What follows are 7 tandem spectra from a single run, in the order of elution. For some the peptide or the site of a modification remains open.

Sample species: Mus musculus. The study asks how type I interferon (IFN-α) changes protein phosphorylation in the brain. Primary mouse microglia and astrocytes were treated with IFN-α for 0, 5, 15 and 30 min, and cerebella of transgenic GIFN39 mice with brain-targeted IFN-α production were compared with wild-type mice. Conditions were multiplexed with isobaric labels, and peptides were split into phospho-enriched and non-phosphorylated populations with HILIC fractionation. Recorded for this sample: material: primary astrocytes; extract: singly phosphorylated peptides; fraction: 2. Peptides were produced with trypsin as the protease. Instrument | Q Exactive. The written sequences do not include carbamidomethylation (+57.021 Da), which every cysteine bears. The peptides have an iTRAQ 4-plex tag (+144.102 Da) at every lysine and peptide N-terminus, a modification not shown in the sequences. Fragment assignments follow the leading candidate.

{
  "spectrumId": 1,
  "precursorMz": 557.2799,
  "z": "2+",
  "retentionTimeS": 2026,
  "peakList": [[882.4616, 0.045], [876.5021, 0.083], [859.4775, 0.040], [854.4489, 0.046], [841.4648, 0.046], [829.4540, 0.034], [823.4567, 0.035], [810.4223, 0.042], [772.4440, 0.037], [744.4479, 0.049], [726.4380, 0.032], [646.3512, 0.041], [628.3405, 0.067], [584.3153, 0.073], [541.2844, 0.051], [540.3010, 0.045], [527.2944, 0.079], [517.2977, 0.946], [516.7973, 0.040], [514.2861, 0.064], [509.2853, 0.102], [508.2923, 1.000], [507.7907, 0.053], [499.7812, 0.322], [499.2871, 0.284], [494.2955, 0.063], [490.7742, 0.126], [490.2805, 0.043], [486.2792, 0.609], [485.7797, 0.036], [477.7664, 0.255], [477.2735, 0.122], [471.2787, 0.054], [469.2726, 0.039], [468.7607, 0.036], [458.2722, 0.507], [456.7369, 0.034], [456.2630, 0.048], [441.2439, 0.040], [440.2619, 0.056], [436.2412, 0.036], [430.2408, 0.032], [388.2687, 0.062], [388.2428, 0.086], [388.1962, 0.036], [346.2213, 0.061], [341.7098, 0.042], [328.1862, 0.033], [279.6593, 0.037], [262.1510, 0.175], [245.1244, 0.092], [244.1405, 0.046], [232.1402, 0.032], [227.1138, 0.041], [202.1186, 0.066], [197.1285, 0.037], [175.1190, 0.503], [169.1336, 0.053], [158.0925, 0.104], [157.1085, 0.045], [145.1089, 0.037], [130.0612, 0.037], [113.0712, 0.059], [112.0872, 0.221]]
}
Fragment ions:
  175.1190 y1 +R
  262.1510 y2 +S
  458.2722 y4 +PV
  232.1402 b1 +S
  388.2428 b2 +R
  157.1085 y1-H2O
  158.0925 y1-NH3
  244.1405 y2-H2O
  245.1244 y2-NH3
  440.2619 y4-H2O
  441.2439 y4-NH3
  527.2944 y5-H3PO4
  628.3405 y6-H3PO4
  471.2787 b3-H2O
  279.6593 b4-H3PO4^2+
  328.1862 b5-H3PO4^2+
  841.4648 b7-H3PO4
  508.2923 precursor-H3PO4^2+
  112.0872 immonium R-NH3
  145.1089 intact tag
Ranked matches:
  SRTS[Phospho]PVSR, 98%
Bonds covered: 5 of 7
Protein match: Serine/arginine repetitive matrix protein 2 (Srrm2, Q8BTI8)
Residues: 1846-1853
Species: Mus musculus

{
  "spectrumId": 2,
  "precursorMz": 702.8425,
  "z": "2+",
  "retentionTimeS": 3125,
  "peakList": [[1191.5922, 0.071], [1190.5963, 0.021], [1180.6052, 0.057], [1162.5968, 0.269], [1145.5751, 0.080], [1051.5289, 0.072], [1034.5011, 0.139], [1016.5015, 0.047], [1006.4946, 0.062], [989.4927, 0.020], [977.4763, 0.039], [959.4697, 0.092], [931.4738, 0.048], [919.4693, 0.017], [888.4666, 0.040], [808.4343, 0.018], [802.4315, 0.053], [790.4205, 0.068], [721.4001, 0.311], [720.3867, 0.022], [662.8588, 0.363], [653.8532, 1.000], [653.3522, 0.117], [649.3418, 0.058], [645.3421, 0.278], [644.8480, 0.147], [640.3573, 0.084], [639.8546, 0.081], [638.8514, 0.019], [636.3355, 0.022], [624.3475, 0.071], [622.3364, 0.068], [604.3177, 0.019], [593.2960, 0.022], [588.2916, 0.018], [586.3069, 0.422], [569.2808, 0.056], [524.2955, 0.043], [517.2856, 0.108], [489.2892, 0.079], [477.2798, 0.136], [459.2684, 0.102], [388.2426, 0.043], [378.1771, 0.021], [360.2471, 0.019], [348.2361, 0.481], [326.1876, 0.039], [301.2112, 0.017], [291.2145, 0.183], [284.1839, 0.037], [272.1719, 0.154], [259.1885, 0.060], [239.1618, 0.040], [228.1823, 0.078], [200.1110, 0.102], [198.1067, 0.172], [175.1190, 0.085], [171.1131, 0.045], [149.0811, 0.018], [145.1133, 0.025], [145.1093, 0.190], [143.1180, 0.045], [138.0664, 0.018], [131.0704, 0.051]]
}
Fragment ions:
  291.2145 y1 +K
  348.2361 y2 +G
  477.2798 y3 +E
  624.3475 y4 +F
  721.4001 y5 +P
  301.2112 b1 +R
  388.2426 b2 +S
  517.2856 b3 +E
  459.2684 y3-H2O
  790.4205 y6-H3PO4
  919.4693 y7-H3PO4
  1006.4946 y8-H3PO4
  586.3069 b4-H3PO4
  959.4697 b7-H3PO4
  1016.5015 b8-H3PO4
  360.2471 a2
  489.2892 a3
  653.8532 precursor-H3PO4^2+
  145.1093 intact tag
Ranked matches:
  RSES[Phospho]PFEGK, 99%
Bonds covered: 8 of 8
Protein match: Microtubule-associated protein 1B (Map1b, P14873)
Residues: 1419-1427
Species: Mus musculus

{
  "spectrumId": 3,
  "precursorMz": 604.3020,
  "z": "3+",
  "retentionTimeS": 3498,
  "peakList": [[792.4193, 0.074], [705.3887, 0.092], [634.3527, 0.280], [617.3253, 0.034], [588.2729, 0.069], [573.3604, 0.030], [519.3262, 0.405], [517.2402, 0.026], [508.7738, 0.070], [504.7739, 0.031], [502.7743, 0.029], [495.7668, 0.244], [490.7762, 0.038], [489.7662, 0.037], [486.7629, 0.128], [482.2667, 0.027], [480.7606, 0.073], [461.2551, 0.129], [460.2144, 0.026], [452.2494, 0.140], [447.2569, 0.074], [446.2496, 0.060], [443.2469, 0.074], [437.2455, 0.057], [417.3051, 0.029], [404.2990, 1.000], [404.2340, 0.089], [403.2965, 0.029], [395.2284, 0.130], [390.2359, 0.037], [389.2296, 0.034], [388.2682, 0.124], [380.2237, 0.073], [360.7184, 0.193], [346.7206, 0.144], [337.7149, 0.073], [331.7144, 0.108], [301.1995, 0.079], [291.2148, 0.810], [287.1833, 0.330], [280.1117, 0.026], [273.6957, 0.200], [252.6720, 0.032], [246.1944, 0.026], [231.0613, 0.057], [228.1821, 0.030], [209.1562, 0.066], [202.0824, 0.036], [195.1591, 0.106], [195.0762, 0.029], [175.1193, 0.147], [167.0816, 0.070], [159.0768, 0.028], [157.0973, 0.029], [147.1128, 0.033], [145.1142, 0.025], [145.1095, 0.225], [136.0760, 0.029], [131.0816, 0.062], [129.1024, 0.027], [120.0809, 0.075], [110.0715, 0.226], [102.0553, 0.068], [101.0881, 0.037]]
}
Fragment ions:
  291.2148 y1 +K
  404.2990 y2 +I
  519.3262 y3 +D
  634.3527 y4 +D
  705.3887 y5 +A
  792.4193 y6 +S
  417.3051 b1 +K
  209.1562 b1^2+
  252.6720 b2^2+ +S
  617.3253 y4-NH3
  573.3604 b3-H3PO4
  287.1833 b3-H3PO4^2+
  360.7184 b4-H3PO4^2+
  404.2340 b5-H3PO4^2+
  461.2551 b6-H3PO4^2+
  504.7739 b7-H3PO4^2+
  131.0816 int. SA-CO
  159.0768 int. SA
  202.0824 int. SN
  231.0613 int. DD
  120.0809 immonium F
  145.1095 intact tag
Ranked matches:
  KSS[Phospho]FSNSADDIK, 90%
  KS[Phospho]SFSNSADDIK, 5%
Same sequence; the site is what is uncertain.
Bonds covered: 8 of 11
Protein match: Chromobox protein homolog 5 (Cbx5, Q61686)
Residues: 91-102
Species: Mus musculus

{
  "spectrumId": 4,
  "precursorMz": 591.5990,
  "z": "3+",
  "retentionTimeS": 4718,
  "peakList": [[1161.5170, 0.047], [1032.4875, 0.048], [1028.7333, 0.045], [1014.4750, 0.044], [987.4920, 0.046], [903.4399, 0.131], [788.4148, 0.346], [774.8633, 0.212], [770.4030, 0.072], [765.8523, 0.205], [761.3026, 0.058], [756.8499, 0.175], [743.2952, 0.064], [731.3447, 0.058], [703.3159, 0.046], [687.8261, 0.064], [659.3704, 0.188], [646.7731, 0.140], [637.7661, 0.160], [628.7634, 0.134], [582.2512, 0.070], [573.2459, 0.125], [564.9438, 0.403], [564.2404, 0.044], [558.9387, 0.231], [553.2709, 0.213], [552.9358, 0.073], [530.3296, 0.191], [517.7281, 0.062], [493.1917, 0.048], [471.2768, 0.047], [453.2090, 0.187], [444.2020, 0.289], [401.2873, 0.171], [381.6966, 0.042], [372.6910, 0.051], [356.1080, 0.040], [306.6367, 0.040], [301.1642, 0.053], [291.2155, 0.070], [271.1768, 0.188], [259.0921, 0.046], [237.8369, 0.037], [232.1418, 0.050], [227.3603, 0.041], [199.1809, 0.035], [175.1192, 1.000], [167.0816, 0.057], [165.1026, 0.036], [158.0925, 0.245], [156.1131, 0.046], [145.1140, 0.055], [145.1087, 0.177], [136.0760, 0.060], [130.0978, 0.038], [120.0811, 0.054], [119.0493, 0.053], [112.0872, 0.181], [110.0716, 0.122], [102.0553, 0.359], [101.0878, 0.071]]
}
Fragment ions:
  175.1192 y1 +R
  401.2873 y3 +LL
  530.3296 y4 +E
  659.3704 y5 +E
  788.4148 y6 +E
  903.4399 y7 +D
  1032.4875 y8 +E
  1161.5170 y9 +E
  687.8261 y11^2+ +GR
  232.1418 b1 +S
  306.6367 b4^2+ +S[Phospho]GR
  493.1917 b7^2+ +EED
  743.2952 b11^2+
  158.0925 y1-NH3
  271.1768 y2-NH3
  770.4030 y6-H2O
  1014.4750 y8-H2O
  301.1642 b2-H3PO4
  444.2020 b7-H3PO4^2+
  573.2459 b9-H3PO4^2+
  637.7661 b10-H3PO4^2+
  558.9387 precursor-H3PO4^3+
  259.0921 int. EE
  102.0553 immonium E
  112.0872 immonium R-NH3
  145.1087 intact tag
Ranked matches:
  SS[Phospho]GREEDEEELLR, 65%
  S[Phospho]SGREEDEEELLR, 30%
Same sequence; the site is what is uncertain.
Protein match: Actin-binding LIM protein 1 (Ablim1, Q8K4G5)
Residues: 670-682
Species: Mus musculus

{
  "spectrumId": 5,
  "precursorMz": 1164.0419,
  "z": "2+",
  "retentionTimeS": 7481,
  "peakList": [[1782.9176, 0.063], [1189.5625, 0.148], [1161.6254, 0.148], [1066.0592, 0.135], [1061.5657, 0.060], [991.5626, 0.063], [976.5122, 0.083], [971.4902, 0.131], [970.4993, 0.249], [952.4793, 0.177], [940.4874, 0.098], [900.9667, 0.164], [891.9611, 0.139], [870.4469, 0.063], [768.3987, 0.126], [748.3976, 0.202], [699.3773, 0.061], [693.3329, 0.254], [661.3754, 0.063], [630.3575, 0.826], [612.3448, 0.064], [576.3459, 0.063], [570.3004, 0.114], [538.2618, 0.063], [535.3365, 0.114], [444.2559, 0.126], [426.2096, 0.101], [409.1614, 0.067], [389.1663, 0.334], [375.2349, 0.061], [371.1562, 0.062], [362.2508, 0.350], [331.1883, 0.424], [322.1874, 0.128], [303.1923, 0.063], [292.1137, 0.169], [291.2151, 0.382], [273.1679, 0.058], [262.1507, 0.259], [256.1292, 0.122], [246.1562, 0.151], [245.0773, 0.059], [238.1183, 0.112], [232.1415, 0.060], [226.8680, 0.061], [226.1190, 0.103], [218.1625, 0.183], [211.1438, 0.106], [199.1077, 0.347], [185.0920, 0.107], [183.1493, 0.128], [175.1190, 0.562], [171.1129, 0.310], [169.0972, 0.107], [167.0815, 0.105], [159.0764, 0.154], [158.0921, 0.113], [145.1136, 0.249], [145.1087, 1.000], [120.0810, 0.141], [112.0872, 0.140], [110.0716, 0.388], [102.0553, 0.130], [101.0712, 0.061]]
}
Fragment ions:
  175.1190 y1 +R
  262.1507 y2 +S
  375.2349 y3 +L
  630.3575 y6 +PAS
  331.1883 b1 +W
  991.5626 b6
  158.0921 y1-NH3
  444.2559 y4-H2O
  612.3448 y6-H2O
  699.3773 y7-H3PO4
  970.4993 y10-H3PO4
  1161.6254 b8-H3PO4
  303.1923 a1
  238.1183 int. PAS-H2O
  256.1292 int. PAS
  661.3754 int. PFSGK
  112.0872 immonium R-NH3
  120.0810 immonium F
  145.1087 intact tag
Ranked matches:
  WPFSGKTS[Phospho]PSSS[Phospho]PASLSR, 70%
  WPFSGKTS[Phospho]PSSSPAS[Phospho]LSR, 5%
  WPFSGKT[Phospho]SPSSS[Phospho]PASLSR, 5%
Same sequence; the site is what is uncertain.
Protein match: Choline-phosphate cytidylyltransferase A (Pcyt1a, P49586)
Residues: 336-353
Species: Mus musculus

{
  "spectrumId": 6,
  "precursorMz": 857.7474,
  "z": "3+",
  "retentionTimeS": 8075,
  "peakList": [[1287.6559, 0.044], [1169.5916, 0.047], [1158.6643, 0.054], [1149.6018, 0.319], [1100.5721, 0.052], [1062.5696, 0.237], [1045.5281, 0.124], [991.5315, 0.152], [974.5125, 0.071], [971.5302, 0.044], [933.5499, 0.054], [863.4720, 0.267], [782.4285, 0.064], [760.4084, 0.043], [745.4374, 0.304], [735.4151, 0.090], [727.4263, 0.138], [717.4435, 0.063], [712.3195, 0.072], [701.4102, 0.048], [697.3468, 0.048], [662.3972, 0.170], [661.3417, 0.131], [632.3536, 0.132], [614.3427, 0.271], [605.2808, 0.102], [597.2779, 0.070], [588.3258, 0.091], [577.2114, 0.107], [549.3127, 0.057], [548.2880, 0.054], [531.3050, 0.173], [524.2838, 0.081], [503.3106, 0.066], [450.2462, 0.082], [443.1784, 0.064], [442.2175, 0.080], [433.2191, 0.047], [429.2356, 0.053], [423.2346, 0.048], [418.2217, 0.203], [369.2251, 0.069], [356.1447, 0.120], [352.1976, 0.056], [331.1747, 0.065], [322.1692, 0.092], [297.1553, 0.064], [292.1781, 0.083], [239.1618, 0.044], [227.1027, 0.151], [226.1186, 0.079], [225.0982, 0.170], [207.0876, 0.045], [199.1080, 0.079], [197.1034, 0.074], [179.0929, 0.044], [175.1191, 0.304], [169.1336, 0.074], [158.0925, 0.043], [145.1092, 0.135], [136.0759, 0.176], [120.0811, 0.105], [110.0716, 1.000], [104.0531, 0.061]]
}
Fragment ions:
  175.1191 y1 +R
  450.2462 y3 +FQ
  549.3127 y4 +V
  735.4151 y6 +SV
  863.4720 y8 +GA
  991.5315 y9 +Q
  1062.5696 y10 +A
  1149.6018 y11 +S
  292.1781 b1 +F
  158.0925 y1-NH3
  433.2191 y3-NH3
  423.2346 y8-H2O^2+
  974.5125 y9-NH3
  418.2217 b3-H3PO4
  531.3050 b4-H3PO4
  632.3536 b5-H3PO4
  712.3195 b5-H2O
  745.4374 b6-H3PO4
  971.5302 b8-H3PO4
  1100.5721 b9-H3PO4
  197.1034 int. SH-CO
  199.1080 int. PE-CO
  207.0876 int. SH-H2O
  225.0982 int. SH
  227.1027 int. PE
  356.1447 int. PEE
  443.1784 int. PEES
  110.0716 immonium H
  120.0811 immonium F
  145.1092 intact tag
Ranked matches:
  FGS[Phospho]LTLPEESHSAQGASVVFQR, 99%
Bonds covered: 9 of 21
Protein match: Regulator of microtubule dynamics protein 2 (Rmdn2, Q8BSE0)
Residues: 49-70
Species: Mus musculus

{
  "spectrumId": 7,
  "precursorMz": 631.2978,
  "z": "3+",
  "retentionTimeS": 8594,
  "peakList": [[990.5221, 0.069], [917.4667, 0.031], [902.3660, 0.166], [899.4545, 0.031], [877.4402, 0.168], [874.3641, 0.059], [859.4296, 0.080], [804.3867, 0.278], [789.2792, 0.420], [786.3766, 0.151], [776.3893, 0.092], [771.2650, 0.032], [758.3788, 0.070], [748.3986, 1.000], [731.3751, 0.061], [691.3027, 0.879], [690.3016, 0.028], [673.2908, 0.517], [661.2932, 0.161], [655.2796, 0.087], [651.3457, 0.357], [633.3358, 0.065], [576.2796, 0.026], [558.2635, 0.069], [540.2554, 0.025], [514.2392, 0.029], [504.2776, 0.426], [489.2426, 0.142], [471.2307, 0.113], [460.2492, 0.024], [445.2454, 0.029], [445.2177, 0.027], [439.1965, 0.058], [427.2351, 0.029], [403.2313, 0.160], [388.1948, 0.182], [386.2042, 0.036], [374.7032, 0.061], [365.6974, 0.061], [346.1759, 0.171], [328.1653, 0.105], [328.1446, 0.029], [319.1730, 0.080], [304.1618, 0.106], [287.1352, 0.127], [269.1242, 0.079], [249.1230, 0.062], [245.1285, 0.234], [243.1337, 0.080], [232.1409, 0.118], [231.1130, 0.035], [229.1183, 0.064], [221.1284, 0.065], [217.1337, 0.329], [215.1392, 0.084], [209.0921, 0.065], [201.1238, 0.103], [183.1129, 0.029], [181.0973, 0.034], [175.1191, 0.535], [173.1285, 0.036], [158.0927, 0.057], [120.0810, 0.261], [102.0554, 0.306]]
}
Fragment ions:
  175.1191 y1 +R
  304.1618 y2 +E
  403.2313 y3 +V
  504.2776 y4 +T
  651.3457 y5 +F
  748.3986 y6 +P
  374.7032 y6^2+
  877.4402 y7 +E
  990.5221 y8 +L
  232.1409 b1 +S
  319.1730 b2 +S
  789.2792 b6
  902.3660 b7 +I
  158.0927 y1-NH3
  287.1352 y2-NH3
  386.2042 y3-NH3
  633.3358 y5-H2O
  731.3751 y6-NH3
  365.6974 y6-H2O^2+
  859.4296 y7-H2O
  388.1948 b3-H3PO4
  489.2426 b4-H3PO4
  576.2796 b5-H3PO4
  691.3027 b6-H3PO4
  771.2650 b6-H2O
  804.3867 b7-H3PO4
  917.4667 b8-H3PO4
  874.3641 a7
  173.1285 int. TV-CO
  183.1129 int. TV-H2O
  201.1238 int. TV
  215.1392 int. LE-CO
  217.1337 int. PF-CO
  221.1284 int. FT-CO
  229.1183 int. DI
  231.1130 int. FT-H2O
  243.1337 int. LE
  245.1285 int. PF
  249.1230 int. FT
  328.1653 int. PFT-H2O
  346.1759 int. PFT
  445.2454 int. PFTV
  102.0554 immonium E
  120.0810 immonium F
Ranked matches:
  SSS[Phospho]TSDILEPFTVER, 70%
  SSST[Phospho]SDILEPFTVER, 15%
  SSSTS[Phospho]DILEPFTVER, 10%
Same sequence; the site is what is uncertain.
Protein match: Ral GTPase-activating protein subunit alpha-1 (Ralgapa1, Q6GYP7)
Residues: 794-808
Species: Mus musculus